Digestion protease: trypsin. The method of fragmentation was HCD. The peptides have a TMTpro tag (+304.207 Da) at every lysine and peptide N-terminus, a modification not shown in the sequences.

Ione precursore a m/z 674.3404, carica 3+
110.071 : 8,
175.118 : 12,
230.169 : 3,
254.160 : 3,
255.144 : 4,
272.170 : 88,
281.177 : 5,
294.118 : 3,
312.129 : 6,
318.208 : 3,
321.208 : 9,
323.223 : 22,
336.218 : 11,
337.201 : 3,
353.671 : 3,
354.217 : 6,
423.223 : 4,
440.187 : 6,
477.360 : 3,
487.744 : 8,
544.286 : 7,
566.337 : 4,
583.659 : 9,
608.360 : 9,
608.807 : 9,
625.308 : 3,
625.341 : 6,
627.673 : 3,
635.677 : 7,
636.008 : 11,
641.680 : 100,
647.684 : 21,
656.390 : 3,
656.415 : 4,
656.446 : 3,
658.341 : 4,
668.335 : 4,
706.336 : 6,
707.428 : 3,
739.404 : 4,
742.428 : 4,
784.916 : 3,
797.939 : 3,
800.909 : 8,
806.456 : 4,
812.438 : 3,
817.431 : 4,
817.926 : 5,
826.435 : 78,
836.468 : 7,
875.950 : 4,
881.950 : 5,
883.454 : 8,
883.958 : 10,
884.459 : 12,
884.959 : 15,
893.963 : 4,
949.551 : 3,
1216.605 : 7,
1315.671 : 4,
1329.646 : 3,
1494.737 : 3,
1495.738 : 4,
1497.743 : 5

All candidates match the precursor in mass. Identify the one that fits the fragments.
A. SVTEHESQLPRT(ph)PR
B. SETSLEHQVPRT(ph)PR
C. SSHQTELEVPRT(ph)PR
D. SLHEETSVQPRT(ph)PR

Candidate C. b and y ions matched: 7 for A, 9 for B, 12 for C and 7 for D.

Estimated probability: 99%
Fragment matches:
175.118	y1
272.170	y2
706.336	y5
353.671	y5²⁺
423.223	b5²⁺
487.744	b6²⁺
544.286	b7²⁺
1216.605	b8
608.807	b8²⁺
1315.671	b9
658.341	b9²⁺
784.916	b11²⁺
254.160	y2-H2O
255.144	y2-NH3
608.360	y5-H3PO4
707.428	y6-H3PO4
354.217	y6-H3PO4²⁺
836.468	y7-H3PO4
949.551	y8-H3PO4
826.435	b12-H3PO4²⁺
641.680	parent-H3PO4³⁺
668.335	parent-H2O³⁺
110.071	Imm-H